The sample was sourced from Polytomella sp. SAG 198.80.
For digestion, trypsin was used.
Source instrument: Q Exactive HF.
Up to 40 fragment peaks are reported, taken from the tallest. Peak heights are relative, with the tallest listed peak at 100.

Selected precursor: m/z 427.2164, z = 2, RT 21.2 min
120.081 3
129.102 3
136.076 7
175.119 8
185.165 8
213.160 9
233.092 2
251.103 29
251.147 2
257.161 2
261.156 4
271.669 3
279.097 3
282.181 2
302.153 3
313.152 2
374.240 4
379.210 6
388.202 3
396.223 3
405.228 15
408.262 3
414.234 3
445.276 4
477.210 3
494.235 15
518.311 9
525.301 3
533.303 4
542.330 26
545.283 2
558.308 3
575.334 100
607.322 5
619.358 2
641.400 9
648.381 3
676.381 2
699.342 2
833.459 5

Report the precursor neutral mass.
It is 852.418 Da, since (m/z − 1.00728) × 2 gives that value.

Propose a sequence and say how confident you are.
DYGIMVR
Probability correct: 0.98
Other candidates: nothing close

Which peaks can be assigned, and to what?
136.076 [imm(Y)], 175.119 [y1], 251.103 [a2], 251.147 [y4-NH3^2+], 257.161 [y2-NH3], 279.097 [b2], 302.153 [internal-GIM], 388.202 [y3-NH3], 405.228 [y3], 518.311 [y4], 558.308 [y5-NH3], 575.334 [y5]
Apparently also in the isolation window: VLVPALNK, charge 2, m/z 427.28; its peaks: 213.160 [b2], 261.156 [y2], 374.240 [y3], 445.276 [y4], 542.330 [y5], 641.400 [y6]